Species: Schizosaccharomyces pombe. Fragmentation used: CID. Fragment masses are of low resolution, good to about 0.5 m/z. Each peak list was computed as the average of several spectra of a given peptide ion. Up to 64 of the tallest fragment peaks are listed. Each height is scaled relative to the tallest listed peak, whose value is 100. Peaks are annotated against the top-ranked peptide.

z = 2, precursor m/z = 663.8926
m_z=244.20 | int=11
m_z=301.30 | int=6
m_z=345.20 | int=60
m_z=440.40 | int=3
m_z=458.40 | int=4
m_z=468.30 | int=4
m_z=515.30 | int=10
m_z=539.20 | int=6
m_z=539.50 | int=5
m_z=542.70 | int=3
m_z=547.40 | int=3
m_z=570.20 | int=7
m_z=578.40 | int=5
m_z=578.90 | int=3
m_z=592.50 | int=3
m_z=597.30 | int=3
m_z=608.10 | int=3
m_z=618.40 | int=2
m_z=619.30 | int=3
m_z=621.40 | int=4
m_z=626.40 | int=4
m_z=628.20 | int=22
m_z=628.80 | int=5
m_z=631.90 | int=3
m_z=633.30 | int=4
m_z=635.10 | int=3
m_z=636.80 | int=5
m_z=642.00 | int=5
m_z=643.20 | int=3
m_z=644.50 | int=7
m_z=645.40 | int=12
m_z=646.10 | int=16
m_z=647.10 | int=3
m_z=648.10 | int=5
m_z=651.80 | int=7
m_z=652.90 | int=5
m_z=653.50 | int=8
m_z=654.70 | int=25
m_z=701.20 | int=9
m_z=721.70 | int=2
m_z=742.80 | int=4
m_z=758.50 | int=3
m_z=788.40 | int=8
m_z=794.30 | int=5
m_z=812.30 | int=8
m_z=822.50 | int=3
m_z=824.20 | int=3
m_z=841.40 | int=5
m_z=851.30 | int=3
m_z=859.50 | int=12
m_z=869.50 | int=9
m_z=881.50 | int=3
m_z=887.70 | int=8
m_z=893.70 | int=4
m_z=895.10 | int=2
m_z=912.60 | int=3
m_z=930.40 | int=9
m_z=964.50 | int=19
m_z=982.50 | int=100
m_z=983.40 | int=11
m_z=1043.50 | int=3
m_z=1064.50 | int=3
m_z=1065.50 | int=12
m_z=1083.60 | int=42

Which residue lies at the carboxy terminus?
Lysine, K.

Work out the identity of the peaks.
y2 (244.20) | y3 (345.20) | y4 (458.40) | y5 (515.30) | y6 (701.20) | y7 (788.40) | y8 (859.50) | y9 (930.40) | y10 (1043.50) | b5 (468.30) | b6 (539.20) | b7 (626.40) | b8 (812.30) | b9 (869.50) | b10 (982.50) | b11 (1083.60) | y9-H2O (912.60) | b10-H2O (964.50) | b11-H2O (1065.50) | parent-H2O²⁺ (654.70) | b10+i (983.40)

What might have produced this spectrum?
* VAILAASWGITPK 99%

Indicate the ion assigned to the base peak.
m/z 982.50 is identified as b10, representing the first 10 residues (VAILAASWGI), charge 1+.

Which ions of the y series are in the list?
y2, y3, y4, y5, y6, y7, y8, y9 and y10.